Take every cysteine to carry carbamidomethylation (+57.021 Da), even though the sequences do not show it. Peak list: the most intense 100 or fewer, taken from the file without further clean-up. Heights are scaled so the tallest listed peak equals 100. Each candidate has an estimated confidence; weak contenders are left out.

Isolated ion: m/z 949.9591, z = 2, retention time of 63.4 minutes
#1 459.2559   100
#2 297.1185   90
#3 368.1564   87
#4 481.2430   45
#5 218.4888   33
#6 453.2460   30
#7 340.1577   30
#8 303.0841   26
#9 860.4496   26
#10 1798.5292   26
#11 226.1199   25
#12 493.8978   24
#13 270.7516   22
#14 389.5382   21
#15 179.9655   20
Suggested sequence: [-17.0265]-QQGAIETAQEASKDPQSK
Match probability: 90%
Not ruled out: none in contention
Calculated mass: 1897.9017 Da
Precursor mass error: +1.0 ppm
Bond coverage: 5 of 17
Protein: Uncharacterized protein (KXV57_007880, A0A229XT69)
Order not shown by the fragments: Q1-G3, E6-E10, A11-D14, P15-K18
Annotated peaks:
226.1199,int PQ
297.1185,b3
368.1564,b4
453.2460,a5
459.2559,y4
481.2430,b5
860.4496,y8

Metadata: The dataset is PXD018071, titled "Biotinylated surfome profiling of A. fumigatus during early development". Species sampled: Aspergillus fumigatus CEA10. Sample conditions: strain: CEA10; extract: SDS buffer extract. Proteolytic enzyme: trypsin. For these measurements the instrument was Q Exactive HF.